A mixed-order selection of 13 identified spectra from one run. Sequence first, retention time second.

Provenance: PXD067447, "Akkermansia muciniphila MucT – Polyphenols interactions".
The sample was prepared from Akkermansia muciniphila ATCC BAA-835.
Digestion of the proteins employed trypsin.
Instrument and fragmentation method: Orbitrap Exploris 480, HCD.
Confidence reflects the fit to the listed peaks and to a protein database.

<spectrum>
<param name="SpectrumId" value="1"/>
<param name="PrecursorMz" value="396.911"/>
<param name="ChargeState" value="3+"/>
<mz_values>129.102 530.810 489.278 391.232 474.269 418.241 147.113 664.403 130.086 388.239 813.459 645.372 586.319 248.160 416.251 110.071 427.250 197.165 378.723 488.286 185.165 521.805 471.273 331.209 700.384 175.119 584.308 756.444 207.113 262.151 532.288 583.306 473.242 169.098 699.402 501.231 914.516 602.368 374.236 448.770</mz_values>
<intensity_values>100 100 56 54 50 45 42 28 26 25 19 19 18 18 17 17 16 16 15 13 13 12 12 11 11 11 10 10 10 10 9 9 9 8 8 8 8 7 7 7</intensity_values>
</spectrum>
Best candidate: KIVRFEPATK (confidence 90%)
Peaks accounted for: y1 147.113, y2 248.160, y4 416.251, y8^2 474.269, y9^2 530.810, b9^2 521.805, y1-H2O 129.102, y1-NH3 130.086, b6-NH3 756.444, b6-NH3^2 378.723, b7-NH3^2 427.250, precursor-NH3^3 391.232, internal PA 169.098, internal VRFE 532.288
Probable co-eluting peptide: IKSEGAIASGVR (3+, m/z 396.56): y1 175.119, y3 331.209, y4 418.241, y5 489.278, b6 586.319, b7 699.402
tR = 10.9 min

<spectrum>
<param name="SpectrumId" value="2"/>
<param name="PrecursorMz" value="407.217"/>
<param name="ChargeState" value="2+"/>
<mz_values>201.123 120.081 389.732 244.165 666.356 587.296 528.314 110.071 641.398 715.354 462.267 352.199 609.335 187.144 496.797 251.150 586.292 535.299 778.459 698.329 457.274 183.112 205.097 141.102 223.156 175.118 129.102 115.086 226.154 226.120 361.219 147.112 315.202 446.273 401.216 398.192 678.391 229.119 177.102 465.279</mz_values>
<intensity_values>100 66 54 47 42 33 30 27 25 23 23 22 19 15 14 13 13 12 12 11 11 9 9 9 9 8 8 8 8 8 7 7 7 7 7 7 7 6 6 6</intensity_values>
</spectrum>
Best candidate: FGFTVSR (confidence 99%)
Peaks accounted for: y1 175.118, y3 361.219, y4 462.267, y5 609.335, y6 666.356, b2 205.097, a2 177.102, imm(F) 120.081
Probable co-eluting peptide: DLTLHIAAAAPK (3+, m/z 407.57): y1 147.112, b2 229.119, y2 244.165, y3 315.202, y5 457.274, y6 528.314, y7 641.398, y8 778.459
tR = 25.2 min

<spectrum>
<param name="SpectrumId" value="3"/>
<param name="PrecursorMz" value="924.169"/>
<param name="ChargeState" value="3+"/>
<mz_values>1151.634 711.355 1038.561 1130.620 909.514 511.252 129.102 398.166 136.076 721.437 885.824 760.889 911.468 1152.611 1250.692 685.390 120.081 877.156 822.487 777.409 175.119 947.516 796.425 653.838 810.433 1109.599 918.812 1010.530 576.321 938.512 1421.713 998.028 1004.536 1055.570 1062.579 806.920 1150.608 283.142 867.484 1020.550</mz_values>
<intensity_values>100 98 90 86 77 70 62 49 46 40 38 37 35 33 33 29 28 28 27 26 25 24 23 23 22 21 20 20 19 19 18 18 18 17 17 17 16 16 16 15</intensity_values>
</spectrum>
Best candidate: DPANLPWKDLGVDVVLESTGLFTKR (confidence 99%)
Peaks accounted for: y1 175.119, y6 721.437, y7 822.487, y8 909.514, y9 1038.561, y10 1151.634, y10^2 576.321, y11 1250.692, y16^2 867.484, y20^2 1130.620, y24^3 885.824, b4 398.166, b5 511.252, b10 1150.608, b12^2 653.838, b13 1421.713, b13^2 711.355, b14^2 760.889, b15^2 810.433, y9-H2O 1020.550, internal PAN 283.142, imm(F) 120.081
tR = 54.2 min

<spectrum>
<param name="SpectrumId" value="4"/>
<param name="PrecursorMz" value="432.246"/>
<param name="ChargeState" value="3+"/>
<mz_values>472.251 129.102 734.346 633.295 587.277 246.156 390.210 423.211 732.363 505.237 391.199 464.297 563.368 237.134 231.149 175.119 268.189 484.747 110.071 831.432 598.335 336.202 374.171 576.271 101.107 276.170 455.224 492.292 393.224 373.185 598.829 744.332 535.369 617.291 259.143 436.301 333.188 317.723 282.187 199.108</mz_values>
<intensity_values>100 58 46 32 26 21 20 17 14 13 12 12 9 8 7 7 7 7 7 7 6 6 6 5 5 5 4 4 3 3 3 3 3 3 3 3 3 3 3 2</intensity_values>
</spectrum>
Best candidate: VKVHVVGADGTGR (confidence 99%)
Peaks accounted for: y1 175.119, y3 333.188, y4 390.210, y5 505.237, y6 576.271, y7 633.295, y8 732.363, y9 831.432, y10^2 484.747, y12^2 598.335, b4 464.297, b5 563.368, b5^2 282.187, y4-NH3 373.185, a4 436.301, a5 535.369, internal VHV 336.202, internal HVVG 393.224, imm(K) 101.107, imm(H) 110.071
Probable co-eluting peptide: KFDPEAR (2+, m/z 431.73): y2 246.156, b2 276.170, b3 391.199, y4 472.251, y5 587.277, b5 617.291, y6 734.346
tR = 9.5 min

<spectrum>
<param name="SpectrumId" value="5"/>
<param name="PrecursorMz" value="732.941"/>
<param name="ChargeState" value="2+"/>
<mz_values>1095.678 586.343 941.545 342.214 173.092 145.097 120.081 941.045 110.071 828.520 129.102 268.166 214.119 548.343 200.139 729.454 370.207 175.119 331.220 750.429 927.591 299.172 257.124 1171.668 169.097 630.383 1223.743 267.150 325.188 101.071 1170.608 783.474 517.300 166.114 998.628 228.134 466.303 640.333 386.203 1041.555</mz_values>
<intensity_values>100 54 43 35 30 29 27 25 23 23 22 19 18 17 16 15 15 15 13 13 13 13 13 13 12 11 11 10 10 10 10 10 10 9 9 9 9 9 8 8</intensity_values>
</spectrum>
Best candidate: AGLGAPAVVVIGDVVK (confidence 99%)
Peaks accounted for: y5 517.300, y6 630.383, y7 729.454, y8 828.520, y9 927.591, y10 998.628, y11 1095.678, y11^2 548.343, y13 1223.743, b4 299.172, b5 370.207, y1-H2O 129.102, a2 101.071, a5 342.214, internal GLG 228.134, internal PAV 268.166, internal PAVVV 466.303
tR = 38.2 min

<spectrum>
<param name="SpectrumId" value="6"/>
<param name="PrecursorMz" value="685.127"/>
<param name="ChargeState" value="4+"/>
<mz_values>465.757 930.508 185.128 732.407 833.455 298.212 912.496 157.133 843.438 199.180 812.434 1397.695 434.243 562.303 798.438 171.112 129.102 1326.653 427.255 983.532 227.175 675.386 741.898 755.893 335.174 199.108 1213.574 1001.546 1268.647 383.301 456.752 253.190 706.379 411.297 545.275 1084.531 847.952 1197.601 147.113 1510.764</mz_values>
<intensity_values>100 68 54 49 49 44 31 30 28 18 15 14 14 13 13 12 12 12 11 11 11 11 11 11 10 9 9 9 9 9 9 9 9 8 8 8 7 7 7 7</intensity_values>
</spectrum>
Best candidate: IALIEYKDGEKSYILAPTGLQVGMK (confidence 99%)
Peaks accounted for: y1 147.113, y3 335.174, y4 434.243, y5 562.303, y6 675.386, y7 732.407, y8 833.455, y9 930.508, y9^2 465.757, y10 1001.546, b2 185.128, b3 298.212, b4 411.297, b13^2 755.893, b14^2 812.434, y1-H2O 129.102, y5-NH3 545.275, y9-H2O 912.496, y9-H2O^2 456.752, y10-H2O 983.532, a2 157.133, a4 383.301, internal GL 171.112, internal PT 199.108, internal LI-CO 199.180, internal LI 227.175, internal ALIE 427.255
tR = 33.4 min

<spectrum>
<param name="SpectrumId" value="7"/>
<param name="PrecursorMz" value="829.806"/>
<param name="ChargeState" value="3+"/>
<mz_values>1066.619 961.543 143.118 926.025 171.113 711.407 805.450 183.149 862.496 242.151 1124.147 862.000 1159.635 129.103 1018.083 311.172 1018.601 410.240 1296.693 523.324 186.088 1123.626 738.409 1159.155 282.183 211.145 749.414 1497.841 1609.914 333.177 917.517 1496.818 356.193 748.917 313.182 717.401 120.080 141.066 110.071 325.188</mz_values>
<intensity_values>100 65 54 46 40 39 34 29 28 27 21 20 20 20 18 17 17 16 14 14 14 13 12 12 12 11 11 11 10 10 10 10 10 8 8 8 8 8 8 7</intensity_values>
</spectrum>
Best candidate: GIANPIAQILSLSMLLRYSLGEK (confidence 99%)
Peaks accounted for: y3 333.177, y11 1296.693, y13 1496.818, y13^2 748.917, y14 1609.914, y14^2 805.450, y15^2 862.000, y16^2 926.025, y17^2 961.543, y18^2 1018.083, y19^2 1066.619, y20^2 1123.626, y21^2 1159.155, b2 171.113, b3 242.151, b4 356.193, y1-H2O 129.103, y16-NH3^2 917.517, a2 143.118, internal PI-CO 183.149, internal AN 186.088, internal PI 211.145, internal PIA 282.183, internal NPI 325.188, internal PIAQ 410.240, internal PIAQI 523.324, y13^2 13C 749.414, y15^2 13C 862.496
tR = 56.7 min

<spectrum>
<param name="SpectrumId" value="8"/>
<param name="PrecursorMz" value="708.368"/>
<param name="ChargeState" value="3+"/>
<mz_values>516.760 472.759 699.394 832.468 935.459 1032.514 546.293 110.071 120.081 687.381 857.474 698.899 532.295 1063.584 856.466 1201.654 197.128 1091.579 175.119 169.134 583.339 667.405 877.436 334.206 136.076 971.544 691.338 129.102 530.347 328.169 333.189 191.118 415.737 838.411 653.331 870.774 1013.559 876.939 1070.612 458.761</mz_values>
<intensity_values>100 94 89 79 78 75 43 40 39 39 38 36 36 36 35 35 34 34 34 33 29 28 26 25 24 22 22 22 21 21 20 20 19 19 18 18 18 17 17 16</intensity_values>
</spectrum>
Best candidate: RFILHYNFPPFSVGDTGR (confidence 99%)
Peaks accounted for: y1 175.119, y3 333.189, y7 691.338, y8 838.411, y9 935.459, y10 1032.514, y10^2 516.760, b4 530.347, b5 667.405, b5^2 334.206, b6^2 415.737, b7^2 472.759, b8 1091.579, b8^2 546.293, a8 1063.584, imm(H) 110.071, imm(F) 120.081, imm(Y) 136.076
tR = 34.9 min

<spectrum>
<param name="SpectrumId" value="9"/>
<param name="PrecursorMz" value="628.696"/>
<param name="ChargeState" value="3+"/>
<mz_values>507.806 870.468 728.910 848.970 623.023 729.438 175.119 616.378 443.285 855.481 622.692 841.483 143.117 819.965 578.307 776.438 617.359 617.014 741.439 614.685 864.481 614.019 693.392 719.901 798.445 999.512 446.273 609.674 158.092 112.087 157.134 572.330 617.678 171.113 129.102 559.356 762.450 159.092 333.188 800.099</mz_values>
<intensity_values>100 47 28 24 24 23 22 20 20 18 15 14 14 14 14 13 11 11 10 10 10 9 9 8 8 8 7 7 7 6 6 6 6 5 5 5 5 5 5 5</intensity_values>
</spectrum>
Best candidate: GLTRAELEERLGLLSAR (confidence 99%)
Peaks accounted for: y1 175.119, y3 333.188, y4 446.273, y5 559.356, y6 616.378, y8^2 443.285, y9^2 507.806, y10^2 572.330, y12^2 693.392, y13^2 728.910, b2 171.113, b8 870.468, b9 999.512, b10^2 578.307, b13^2 719.901, b15^2 819.965, b16^2 855.481, y1-NH3 158.092, y14-NH3^2 798.445, y15-NH3^2 848.970, a2 143.117, precursor-H2O^3 622.692, precursor-NH3^3 623.023, imm(R-NH3) 112.087
tR = 30.2 min

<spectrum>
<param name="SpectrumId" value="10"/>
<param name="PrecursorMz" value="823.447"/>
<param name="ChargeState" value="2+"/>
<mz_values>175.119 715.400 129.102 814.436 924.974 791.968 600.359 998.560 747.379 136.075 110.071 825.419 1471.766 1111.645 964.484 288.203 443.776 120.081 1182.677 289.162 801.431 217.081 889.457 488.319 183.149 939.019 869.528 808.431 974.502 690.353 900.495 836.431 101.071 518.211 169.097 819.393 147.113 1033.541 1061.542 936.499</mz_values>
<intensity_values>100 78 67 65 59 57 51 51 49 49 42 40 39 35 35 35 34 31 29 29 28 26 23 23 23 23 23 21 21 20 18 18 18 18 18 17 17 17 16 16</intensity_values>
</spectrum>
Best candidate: SETEALEELRSILR (confidence 90%)
Peaks accounted for: y1 175.119, y2 288.203, y4 488.319, y7^2 443.776, y10^2 600.359, y12^2 715.400, b2 217.081, b5 518.211, b13 1471.766, y8-NH3 998.560, y9-NH3 1111.645, y10-NH3 1182.677, precursor-H2O^2 814.436
tR = 41.1 min

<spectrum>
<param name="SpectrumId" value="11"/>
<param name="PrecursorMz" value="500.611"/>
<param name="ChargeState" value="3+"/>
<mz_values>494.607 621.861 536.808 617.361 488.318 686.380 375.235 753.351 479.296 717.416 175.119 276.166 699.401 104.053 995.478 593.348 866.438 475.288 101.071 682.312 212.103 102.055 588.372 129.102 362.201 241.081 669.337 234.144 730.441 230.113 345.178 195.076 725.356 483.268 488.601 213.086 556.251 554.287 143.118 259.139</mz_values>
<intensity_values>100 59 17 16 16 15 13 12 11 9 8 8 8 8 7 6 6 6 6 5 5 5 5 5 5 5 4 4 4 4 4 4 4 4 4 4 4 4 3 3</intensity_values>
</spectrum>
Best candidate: QEGLDRALELVTR (confidence 99%)
Peaks accounted for: y1 175.119, y2 276.166, y3 375.235, y4 488.318, y5 617.361, y6 730.441, y8^2 479.296, y9^2 536.808, y10^2 593.348, y11^2 621.861, y12^2 686.380, y2-NH3 259.139, b2-NH3 241.081, b6-NH3 682.312, b7-NH3 753.351, b8-NH3 866.438, b9-NH3 995.478, b10-H2O^2 554.287, a1 101.071, a2 230.113, precursor-H2O^3 494.607, imm(E) 102.055
tR = 31.2 min

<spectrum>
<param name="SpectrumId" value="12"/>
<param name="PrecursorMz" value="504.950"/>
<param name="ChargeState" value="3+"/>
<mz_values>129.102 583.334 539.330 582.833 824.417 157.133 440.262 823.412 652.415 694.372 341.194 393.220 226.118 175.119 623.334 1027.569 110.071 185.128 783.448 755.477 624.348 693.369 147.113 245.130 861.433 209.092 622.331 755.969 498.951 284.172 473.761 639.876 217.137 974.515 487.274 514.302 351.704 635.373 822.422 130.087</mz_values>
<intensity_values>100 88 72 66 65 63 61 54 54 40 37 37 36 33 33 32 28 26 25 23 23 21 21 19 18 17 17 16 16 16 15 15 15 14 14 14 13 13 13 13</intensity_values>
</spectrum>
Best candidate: DKNKPFMLVVGHK (confidence 99%)
Peaks accounted for: y1 147.113, y2 284.172, y3 341.194, y4 440.262, y5 539.330, y6 652.415, y7 783.448, y9 1027.569, b7 861.433, b8 974.515, y1-H2O 129.102, y1-NH3 130.087, b2-H2O 226.118, precursor-H2O^3 498.951, imm(H) 110.071
tR = 19.3 min

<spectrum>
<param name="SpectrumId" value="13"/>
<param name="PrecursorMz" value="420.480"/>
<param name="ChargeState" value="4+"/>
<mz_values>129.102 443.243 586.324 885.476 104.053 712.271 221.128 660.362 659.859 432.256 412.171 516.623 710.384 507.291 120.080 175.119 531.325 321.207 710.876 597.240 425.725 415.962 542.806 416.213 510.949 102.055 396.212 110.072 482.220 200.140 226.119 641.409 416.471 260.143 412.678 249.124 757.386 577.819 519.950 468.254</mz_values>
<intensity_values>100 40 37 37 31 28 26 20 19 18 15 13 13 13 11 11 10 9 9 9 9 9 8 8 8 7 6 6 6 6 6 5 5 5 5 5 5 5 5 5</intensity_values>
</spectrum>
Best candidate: MKTFSAKPQEVERK (confidence 99%)
Peaks accounted for: y3 432.256, y4 531.325, y5 660.362, y7 885.476, y7^2 443.243, y8^2 507.291, y9^2 542.806, y10^2 586.324, y11^2 659.859, y12^2 710.384, y13^3 516.623, b2 260.143, y1-H2O 129.102, y10-NH3^2 577.819, internal AK 200.140, internal TF-CO 221.128, internal PQ 226.119, internal TF 249.124, imm(E) 102.055, imm(M) 104.053, imm(F) 120.080
tR = 9.7 min